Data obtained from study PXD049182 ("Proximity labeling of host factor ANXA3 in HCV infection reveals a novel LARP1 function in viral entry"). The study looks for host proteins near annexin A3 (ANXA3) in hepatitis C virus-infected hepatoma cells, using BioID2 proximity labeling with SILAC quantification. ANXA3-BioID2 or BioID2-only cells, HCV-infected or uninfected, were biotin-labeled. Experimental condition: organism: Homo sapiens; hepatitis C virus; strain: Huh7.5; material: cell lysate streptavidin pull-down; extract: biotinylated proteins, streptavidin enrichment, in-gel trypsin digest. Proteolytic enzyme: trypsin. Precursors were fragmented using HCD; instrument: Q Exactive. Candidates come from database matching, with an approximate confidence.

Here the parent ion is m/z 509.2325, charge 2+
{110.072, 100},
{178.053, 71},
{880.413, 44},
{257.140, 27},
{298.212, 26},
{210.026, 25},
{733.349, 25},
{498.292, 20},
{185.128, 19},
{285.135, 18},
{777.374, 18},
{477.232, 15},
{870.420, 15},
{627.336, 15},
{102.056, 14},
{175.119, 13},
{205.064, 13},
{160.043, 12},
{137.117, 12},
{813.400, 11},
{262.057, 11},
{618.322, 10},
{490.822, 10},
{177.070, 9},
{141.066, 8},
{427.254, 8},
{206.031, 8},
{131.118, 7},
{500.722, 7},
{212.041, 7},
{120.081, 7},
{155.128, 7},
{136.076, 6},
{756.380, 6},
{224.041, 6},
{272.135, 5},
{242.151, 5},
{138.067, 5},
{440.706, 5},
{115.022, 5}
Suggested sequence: M[Oxidation]GGEEAEIR[Label:13C(6)15N(4)] - 99%
Modified residues: oxidation on M1 and a heavy SILAC label on R9; Molecular formula: C33[13C]6H66N8[15N]4O17S; Theoretical neutral mass: 1016.4472 Da; Intensity explained: 28%; Bonds covered: 8 of 8; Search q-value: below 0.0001; Measured neutral mass: 1016.450 Da; Residues whose order the peaks leave open: none
Peak labels: 102.056 [imm E]; 141.066 [b2-64]; 177.070 [a2]; 185.128 [y1]; 205.064 [b2]; 298.212 [y2]; 427.254 [y3]; 477.232 [precursor-64^2]; 498.292 [y4]; 500.722 [precursor-17^2]; 627.336 [y5]; 756.380 [y6]; 813.400 [y7]; 870.420 [y8]